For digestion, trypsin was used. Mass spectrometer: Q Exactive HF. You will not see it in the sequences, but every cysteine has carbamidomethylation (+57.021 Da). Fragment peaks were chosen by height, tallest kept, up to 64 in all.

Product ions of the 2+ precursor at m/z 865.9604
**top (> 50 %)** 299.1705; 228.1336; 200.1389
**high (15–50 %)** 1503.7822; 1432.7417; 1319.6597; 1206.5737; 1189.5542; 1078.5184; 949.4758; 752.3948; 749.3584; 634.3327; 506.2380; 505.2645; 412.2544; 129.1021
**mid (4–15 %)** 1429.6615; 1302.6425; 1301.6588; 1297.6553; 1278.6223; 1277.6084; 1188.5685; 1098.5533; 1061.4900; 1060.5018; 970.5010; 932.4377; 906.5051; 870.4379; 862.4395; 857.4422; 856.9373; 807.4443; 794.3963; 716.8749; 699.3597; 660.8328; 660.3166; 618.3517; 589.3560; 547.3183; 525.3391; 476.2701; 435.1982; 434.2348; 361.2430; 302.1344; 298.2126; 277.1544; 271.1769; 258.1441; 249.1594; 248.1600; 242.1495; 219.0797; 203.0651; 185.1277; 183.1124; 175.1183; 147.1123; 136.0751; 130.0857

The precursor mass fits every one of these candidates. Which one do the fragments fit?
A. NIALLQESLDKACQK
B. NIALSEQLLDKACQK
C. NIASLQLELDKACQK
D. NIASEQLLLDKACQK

NIALLQESLDKACQK, candidate A. The number of matched b and y ions is 18 for A, 14 for B, 12 for C and 12 for D.

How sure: 99%
Fragment matches: b3 = 299.1705 | b2 = 228.1336 | a2 = 200.1389 | b4 = 412.2544 | y11 = 1319.6597 | y9 = 1078.5184 | y10 = 1206.5737 | y13^2 = 752.3948 | y8 = 949.4758 | y10-NH3 = 1189.5542 | y5 = 634.3327 | y1-H2O = 129.1021 | y12 = 1432.7417 | y13 = 1503.7822 | y6 = 749.3584 | y4 = 506.2380 | y12^2 = 716.8749 | y7 = 862.4395 | b5 = 525.3391 | prec-NH3^2 = 857.4422 | y3 = 435.1982 | y1 = 147.1123 | y10-H2O = 1188.5685 | y9-H2O = 1060.5018 | internal-IA = 185.1277 | y2-NH3 = 258.1441 | internal-IAL = 298.2126 | y9-NH3 = 1061.4900 | y11-H2O = 1301.6588 | a3 = 271.1769 | y11-NH3 = 1302.6425 | internal-LQ = 242.1495 | y1-NH3 = 130.0857